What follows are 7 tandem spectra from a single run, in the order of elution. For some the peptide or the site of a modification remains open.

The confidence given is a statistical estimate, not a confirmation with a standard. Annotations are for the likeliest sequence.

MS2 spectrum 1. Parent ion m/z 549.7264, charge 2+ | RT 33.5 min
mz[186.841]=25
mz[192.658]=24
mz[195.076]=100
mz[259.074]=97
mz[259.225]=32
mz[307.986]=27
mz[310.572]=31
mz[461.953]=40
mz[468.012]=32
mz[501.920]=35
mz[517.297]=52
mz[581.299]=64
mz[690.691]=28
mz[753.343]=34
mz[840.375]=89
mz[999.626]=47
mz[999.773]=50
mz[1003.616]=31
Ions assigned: 581.30 is y5+ | 753.34 is y7+ | 840.38 is y8+ | 259.07 is b2+ | 517.30 is y5-CH4SO+ | 195.08 is b2-CH4SO+
Proposed sequence: [-17.0265]-QM[+15.9949]SGDSTM[+15.9949]VK
Assignment confidence: strong
Competing matches: n/a
Modified residues: cyclisation to pyroglutamate on the N-terminus, oxidation on M2 and oxidation on M8
Bond coverage: 3 of 9
Protein match: Uncharacterized protein (CT0912, Q8KDY2)
Observed mass: 1097.438 Da

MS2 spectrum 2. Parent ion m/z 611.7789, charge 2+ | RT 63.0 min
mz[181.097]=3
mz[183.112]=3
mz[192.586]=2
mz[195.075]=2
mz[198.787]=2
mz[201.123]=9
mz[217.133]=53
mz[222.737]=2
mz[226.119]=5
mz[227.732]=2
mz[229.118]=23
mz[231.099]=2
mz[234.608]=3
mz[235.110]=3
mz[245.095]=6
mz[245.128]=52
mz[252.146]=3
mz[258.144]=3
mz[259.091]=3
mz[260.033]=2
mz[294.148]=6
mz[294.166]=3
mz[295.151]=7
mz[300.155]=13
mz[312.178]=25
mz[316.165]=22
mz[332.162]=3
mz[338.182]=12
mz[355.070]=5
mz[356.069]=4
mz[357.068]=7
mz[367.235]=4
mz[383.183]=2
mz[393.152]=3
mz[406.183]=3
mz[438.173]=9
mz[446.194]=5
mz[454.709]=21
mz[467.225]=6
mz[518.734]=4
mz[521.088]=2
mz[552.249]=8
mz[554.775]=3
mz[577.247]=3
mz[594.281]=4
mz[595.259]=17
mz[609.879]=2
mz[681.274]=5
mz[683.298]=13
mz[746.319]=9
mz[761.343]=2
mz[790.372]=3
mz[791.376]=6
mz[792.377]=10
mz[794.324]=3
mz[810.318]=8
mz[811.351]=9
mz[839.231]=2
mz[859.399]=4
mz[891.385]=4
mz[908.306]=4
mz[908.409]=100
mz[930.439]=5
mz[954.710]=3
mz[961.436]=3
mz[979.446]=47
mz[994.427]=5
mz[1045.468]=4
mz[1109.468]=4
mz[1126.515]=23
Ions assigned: 294.15 is y2+ | 681.27 is y5+ | 810.32 is y6+ | 1109.47 is y9+ | 229.12 is b2+ | 300.16 is b3+ | 746.32 is y6-CH4SO+ | 859.40 is y7-CH4SO+ | 930.44 is y8-CH4SO+ | 1045.47 is y9-CH4SO+ | 201.12 is a2+
Proposed sequence: LDAIEEEEM[+15.9949]K
Assignment confidence: strong
Competing matches: n/a
Modified residues: oxidation on M9
Bond coverage: 6 of 9
Protein match: Small ribosomal subunit protein uS3 (rpsC, Q8KAH8)
Observed mass: 1221.543 Da

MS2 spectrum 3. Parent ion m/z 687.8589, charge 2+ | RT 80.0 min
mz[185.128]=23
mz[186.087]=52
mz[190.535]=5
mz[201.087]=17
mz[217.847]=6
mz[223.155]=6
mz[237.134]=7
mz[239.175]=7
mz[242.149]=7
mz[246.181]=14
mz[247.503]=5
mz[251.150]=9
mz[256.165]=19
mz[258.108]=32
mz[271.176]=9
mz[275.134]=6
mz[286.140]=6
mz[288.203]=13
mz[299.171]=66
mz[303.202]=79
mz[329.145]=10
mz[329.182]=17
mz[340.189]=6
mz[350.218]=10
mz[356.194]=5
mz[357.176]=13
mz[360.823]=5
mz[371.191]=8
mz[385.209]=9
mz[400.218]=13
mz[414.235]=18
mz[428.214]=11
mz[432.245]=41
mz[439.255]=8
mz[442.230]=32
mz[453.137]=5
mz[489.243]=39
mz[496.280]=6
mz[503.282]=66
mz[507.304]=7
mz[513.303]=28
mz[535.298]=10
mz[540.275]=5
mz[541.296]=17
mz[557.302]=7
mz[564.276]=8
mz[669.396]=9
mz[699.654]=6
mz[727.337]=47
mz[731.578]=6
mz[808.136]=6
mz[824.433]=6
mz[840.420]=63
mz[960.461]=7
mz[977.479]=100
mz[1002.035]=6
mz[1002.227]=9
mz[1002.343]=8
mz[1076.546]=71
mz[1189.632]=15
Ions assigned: 564.28 is y5+ | 727.34 is y6+ | 840.42 is y7+ | 977.48 is y8+ | 489.24 is y8++ | 1076.55 is y9+ | 1189.63 is y10+ | 186.09 is b2+ | 299.17 is b3+ | 535.30 is b5+ | 960.46 is y8-NH3+ | 271.18 is a3+ | 507.30 is a5+ | 185.13 is internal AI | 223.16 is internal HL-CO | 237.13 is internal VH | 251.15 is internal HL | 350.22 is internal IVH
Proposed sequence: NAIVHLYNSTSR
Assignment confidence: very strong
Competing matches: n/a
Modified residues: none
Bond coverage: 6 of 11
Protein match: 2-isopropylmalate synthase (leuA-2, Q8KAP9)
Observed mass: 1373.703 Da

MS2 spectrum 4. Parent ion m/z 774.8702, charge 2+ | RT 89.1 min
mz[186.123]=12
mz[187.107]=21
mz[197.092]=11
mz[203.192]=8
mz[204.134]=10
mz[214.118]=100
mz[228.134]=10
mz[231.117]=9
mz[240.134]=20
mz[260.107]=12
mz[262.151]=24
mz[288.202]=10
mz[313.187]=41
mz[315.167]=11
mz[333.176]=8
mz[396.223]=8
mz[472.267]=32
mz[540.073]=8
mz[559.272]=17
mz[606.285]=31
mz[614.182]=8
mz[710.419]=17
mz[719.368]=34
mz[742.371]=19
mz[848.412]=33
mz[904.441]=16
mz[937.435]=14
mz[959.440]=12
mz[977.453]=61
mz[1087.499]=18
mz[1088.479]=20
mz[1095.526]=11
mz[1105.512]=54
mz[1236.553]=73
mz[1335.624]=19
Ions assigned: 262.15 is y2+ | 606.29 is y6+ | 719.37 is y7+ | 848.41 is y8+ | 977.45 is y9+ | 1105.51 is y10+ | 1236.55 is y11+ | 1335.62 is y12+ | 214.12 is b2+ | 313.19 is b3+ | 959.44 is y9-H2O+ | 1087.50 is y10-H2O+ | 1088.48 is y10-NH3+ | 197.09 is b2-NH3+ | 186.12 is a2+ | 231.12 is internal VM | 260.11 is internal MQ
Proposed sequence: VNVMQEELSAGESR
Assignment confidence: very strong
Competing matches: n/a
Modified residues: none
Bond coverage: 8 of 13
Protein match: Chromosome partition protein Smc (smc, Q8KBS6)
Observed mass: 1547.726 Da

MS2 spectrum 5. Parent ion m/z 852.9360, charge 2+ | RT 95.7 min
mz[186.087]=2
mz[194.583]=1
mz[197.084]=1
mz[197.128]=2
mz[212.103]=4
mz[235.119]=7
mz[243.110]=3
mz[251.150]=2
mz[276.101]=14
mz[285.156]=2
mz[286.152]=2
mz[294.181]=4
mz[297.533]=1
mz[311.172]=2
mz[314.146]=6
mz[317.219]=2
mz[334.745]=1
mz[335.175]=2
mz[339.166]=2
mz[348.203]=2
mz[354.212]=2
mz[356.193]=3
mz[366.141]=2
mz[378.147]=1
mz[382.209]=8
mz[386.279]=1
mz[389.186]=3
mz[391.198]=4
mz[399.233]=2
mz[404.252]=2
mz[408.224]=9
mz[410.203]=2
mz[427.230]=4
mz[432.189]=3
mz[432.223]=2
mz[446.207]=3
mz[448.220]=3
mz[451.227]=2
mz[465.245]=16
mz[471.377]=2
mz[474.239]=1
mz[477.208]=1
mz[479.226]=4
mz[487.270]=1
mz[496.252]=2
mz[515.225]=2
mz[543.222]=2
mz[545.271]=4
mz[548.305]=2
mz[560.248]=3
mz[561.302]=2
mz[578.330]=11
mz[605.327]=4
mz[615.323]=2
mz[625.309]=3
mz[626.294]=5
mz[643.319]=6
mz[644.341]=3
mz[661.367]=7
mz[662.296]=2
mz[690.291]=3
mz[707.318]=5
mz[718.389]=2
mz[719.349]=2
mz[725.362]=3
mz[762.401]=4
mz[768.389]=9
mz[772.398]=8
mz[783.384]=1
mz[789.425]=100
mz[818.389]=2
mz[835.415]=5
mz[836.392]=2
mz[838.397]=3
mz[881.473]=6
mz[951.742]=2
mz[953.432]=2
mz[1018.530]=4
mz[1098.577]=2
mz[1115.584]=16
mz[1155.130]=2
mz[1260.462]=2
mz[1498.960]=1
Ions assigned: 317.22 is y3+ | 404.25 is y4+ | 548.31 is y6+ | 605.33 is y7+ | 768.39 is y8+ | 881.47 is y9+ | 1018.53 is y10+ | 1115.58 is y11+ | 356.19 is b4+ | 427.23 is b5+ | 339.17 is b4-NH3+ | 410.20 is b5-NH3+ | 399.23 is a5+
Proposed sequence: LGANAYPHLYGGSSGLK
Assignment confidence: strong
Competing matches: n/a
Modified residues: none
Bond coverage: 10 of 16
Protein match: Chlorosome protein E (csmE, Q46386)
Observed mass: 1703.857 Da

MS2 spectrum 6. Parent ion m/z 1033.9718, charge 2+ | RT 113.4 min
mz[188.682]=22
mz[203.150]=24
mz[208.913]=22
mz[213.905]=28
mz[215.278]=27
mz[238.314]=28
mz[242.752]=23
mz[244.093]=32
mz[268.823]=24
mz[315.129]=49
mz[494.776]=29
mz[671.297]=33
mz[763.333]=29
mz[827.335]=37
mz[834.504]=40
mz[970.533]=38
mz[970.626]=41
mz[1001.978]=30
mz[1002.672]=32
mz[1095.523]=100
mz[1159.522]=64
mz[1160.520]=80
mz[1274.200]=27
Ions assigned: 1159.52 is y10+ | 244.09 is b3+ | 315.13 is b4+ | 1095.52 is y10-CH4SO+ | 1160.52 is y10+ M+1
Proposed sequence: GADAVFTM[+15.9949]VPPNM[+15.9949]NAADWK
Assignment confidence: weak
Competing matches: n/a
Observed mass: 2065.929 Da

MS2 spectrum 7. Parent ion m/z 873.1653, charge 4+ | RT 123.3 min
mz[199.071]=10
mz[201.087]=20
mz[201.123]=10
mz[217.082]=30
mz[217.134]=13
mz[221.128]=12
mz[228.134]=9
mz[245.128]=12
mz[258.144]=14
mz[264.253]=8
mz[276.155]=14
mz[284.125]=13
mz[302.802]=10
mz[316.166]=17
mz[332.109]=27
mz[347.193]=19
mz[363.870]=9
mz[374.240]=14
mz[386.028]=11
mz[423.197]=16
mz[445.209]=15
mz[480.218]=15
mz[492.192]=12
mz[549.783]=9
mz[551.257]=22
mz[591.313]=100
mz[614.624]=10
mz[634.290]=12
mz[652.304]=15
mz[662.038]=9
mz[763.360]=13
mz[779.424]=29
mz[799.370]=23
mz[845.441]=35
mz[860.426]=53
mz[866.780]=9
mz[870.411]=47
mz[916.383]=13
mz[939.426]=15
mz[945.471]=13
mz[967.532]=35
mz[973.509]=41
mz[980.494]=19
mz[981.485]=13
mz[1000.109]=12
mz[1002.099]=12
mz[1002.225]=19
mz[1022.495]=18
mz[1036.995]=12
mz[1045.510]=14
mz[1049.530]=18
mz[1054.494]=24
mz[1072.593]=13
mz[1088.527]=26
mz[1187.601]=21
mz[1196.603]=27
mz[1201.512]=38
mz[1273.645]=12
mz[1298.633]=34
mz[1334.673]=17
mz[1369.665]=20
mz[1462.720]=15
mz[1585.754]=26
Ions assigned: 276.16 is y2+ | 347.19 is y3+ | 591.31 is y5+ | 763.36 is y7+ | 1273.65 is y12+ | 779.42 is y14++ | 980.49 is y18++ | 1088.53 is y20++ | 423.20 is b4+ | 480.22 is b5+ | 551.26 is b6+ | 652.30 is b7+ | 799.37 is b8+ | 870.41 is b9+ | 1201.51 is b12+ | 634.29 is b7-H2O+ | 939.43 is b10-H2O+ | 258.14 is a3+ | 316.17 is internal PFA | 332.11 is internal SED | 445.21 is internal PFAE
Proposed sequence: DGIHGATFASEDLSEASEDKRPSVQVGDPFAEK
Assignment confidence: strong
Competing matches: n/a
Modified residues: none
Bond coverage: 15 of 32
Protein match: Phosphoribosylformylglycinamidine synthase subunit PurL (purL, Q8KD17)
Observed mass: 3488.632 Da
Probable second peptide in the scan: AETEQDVLGNWENLK (2+), giving 201.09 is b2+ | 374.24 is y3+ | 860.43 is y7+ | 973.51 is y8+ | 1187.60 is y10+

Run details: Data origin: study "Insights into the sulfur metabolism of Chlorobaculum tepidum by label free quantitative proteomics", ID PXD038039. Organism: Chlorobaculum tepidum TLS. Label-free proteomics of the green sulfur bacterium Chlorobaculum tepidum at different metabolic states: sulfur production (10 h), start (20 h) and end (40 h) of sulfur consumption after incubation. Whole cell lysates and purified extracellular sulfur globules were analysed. The sample: material: whole cell lysate; time: 20 hours post incubation. Proteolytic enzyme: trypsin. Peptides were fragmented with HCD.